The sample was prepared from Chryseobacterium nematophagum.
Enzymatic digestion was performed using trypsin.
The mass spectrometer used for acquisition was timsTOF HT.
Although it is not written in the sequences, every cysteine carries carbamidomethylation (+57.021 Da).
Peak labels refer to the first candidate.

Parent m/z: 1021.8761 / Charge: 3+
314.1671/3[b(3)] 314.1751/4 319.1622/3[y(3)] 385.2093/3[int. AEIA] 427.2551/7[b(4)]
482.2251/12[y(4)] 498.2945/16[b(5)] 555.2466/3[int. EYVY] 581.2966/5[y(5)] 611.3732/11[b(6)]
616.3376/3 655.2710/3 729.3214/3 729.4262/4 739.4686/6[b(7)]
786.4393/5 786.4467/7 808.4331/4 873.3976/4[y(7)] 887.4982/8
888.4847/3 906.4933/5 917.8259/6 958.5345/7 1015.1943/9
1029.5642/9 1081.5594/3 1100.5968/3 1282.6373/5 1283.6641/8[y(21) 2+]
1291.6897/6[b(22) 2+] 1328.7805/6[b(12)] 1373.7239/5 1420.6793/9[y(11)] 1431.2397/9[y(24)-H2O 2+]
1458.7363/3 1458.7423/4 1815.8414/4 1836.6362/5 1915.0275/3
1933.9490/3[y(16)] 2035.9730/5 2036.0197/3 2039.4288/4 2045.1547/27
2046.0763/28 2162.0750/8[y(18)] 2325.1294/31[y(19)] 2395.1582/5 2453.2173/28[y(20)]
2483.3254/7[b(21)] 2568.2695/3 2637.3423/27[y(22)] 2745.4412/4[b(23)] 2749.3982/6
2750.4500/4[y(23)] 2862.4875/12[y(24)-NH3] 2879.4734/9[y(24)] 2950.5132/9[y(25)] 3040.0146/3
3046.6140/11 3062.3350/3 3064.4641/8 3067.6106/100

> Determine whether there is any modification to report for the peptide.
No.

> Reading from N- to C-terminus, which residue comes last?
The residue is lysine (K).

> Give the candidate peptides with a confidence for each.
  LAEIALKYDIVVISDEVYREYVYDGK | 99%

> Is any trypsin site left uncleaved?
missed=2; after K7 and R19.